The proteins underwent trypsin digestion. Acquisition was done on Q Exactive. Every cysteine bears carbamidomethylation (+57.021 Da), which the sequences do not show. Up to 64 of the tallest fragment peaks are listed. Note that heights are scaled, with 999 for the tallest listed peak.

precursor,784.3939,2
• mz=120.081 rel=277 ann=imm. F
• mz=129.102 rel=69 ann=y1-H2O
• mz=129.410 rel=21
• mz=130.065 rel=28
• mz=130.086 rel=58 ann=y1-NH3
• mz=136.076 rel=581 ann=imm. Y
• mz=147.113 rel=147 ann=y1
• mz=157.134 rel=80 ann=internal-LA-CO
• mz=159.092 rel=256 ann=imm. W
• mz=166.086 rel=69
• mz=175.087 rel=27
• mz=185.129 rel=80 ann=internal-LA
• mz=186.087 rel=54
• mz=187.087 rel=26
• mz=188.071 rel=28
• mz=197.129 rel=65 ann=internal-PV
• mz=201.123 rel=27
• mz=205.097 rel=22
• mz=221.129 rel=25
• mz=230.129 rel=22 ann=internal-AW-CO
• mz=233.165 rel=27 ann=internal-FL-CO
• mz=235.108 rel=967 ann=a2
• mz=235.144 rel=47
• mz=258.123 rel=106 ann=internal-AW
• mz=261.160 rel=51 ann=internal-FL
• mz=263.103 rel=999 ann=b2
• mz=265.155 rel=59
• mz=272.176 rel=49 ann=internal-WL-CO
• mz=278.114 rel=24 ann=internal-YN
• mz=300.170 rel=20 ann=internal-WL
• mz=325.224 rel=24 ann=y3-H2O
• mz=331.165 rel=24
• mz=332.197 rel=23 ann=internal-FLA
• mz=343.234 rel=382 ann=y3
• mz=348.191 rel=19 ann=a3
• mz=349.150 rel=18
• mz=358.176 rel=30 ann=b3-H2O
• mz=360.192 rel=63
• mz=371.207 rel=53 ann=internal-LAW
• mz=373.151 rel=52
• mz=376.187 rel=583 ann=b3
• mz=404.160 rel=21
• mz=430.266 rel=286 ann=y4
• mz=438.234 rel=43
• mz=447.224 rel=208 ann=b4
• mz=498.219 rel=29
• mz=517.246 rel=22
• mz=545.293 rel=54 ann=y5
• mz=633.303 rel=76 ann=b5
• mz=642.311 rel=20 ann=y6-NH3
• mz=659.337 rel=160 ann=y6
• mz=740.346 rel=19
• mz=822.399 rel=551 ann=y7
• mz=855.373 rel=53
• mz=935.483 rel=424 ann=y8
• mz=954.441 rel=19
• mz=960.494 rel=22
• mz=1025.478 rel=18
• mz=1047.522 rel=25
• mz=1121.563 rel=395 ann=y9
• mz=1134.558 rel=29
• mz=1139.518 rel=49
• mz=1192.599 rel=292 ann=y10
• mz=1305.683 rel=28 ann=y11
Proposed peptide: DFLAWLYNDSPVK 99%
Mods: none
Molecular formula: C75H106N16O21
Monoisotopic mass: 1566.7718 Da
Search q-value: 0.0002
Residues the ladder does not order: D1-F2, P11-V12